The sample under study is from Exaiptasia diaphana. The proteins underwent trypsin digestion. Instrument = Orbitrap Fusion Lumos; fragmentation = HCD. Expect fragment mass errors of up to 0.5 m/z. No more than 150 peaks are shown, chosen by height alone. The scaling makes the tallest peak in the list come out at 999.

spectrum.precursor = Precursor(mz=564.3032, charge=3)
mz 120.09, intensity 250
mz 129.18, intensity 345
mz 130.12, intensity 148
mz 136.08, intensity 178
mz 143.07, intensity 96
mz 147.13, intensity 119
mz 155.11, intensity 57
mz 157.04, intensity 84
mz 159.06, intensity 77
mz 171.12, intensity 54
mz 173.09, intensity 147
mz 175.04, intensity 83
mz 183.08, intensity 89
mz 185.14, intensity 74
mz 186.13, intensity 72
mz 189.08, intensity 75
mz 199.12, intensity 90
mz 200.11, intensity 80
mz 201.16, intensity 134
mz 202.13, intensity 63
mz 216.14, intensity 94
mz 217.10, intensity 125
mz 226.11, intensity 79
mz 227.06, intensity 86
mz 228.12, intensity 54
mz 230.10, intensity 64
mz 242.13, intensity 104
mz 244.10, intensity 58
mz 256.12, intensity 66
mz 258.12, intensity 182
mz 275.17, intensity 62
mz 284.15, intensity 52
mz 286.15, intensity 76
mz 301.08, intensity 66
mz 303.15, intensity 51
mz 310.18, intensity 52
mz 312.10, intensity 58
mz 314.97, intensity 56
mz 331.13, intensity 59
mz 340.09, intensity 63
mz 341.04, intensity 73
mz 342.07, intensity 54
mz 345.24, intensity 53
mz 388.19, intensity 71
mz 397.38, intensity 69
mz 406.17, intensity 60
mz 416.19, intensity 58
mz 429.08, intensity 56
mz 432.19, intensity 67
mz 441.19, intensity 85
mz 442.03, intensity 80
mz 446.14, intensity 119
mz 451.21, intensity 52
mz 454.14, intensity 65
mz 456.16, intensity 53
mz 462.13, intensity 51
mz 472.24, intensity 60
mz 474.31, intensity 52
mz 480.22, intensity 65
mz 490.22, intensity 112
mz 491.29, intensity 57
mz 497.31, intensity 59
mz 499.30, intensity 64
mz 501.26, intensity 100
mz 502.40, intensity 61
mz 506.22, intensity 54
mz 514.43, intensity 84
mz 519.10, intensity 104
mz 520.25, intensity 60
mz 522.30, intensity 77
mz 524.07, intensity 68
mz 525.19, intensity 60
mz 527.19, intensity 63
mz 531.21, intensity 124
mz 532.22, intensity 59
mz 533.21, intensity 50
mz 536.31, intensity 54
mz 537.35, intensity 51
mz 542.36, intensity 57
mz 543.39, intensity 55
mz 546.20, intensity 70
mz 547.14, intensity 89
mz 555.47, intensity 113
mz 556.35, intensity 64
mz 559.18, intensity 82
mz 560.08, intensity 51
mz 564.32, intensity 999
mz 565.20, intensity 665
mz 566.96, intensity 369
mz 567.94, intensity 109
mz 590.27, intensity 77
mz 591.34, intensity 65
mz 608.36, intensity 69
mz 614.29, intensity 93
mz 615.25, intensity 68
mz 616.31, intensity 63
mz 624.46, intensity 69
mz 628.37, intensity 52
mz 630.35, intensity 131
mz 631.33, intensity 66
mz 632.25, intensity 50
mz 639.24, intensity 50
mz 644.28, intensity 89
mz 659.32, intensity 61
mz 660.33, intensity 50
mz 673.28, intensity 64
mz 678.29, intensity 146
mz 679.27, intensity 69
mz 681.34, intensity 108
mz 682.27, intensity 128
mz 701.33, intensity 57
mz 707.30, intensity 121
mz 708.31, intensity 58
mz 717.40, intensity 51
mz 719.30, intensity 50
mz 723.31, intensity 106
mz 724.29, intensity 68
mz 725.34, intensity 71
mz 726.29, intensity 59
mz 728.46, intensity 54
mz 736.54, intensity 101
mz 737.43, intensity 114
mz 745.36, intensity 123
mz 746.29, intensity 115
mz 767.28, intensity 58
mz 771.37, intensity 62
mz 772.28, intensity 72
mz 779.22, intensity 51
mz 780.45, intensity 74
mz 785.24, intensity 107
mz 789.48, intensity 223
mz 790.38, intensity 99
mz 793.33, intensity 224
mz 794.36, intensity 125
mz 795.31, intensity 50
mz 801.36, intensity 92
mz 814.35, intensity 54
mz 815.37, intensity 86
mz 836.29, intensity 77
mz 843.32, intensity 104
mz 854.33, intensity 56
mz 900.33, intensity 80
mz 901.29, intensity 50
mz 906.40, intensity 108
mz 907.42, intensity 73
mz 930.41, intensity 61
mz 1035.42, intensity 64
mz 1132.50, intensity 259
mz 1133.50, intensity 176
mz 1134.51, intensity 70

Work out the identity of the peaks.
147.13 is y1 +K | 275.17 is y2 +K | 388.19 is y3 +L | 501.26 is y4 +I | 630.35 is y5 +E | 793.33 is y6 +Y | 906.40 is y7 +I | 1035.42 is y8 +E | 1132.50 is y9 +P | 566.96 is y9++ | 624.46 is y10++ +D | 681.34 is y11++ +N | 789.48 is y13++ +SE | 201.16 is b2 +LS | 559.18 is b5 +END | 785.24 is b7 +PE | 531.21 is b9++ +IY | 173.09 is a2 | 136.08 is Imm-Y | 631.33 is y5 iso1 | 794.36 is y6 iso1 | 907.42 is y7 iso1 | 1133.50 is y9 iso1

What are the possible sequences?
LSENDPEIYEILKK, probability 0.99

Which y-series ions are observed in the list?
y1, y2, y3, y4, y5, y6, y7, y8, y9, y10, y11 and y13.

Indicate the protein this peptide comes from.
Serine hydroxymethyltransferase (A0A913XLG8), residues 18 to 31.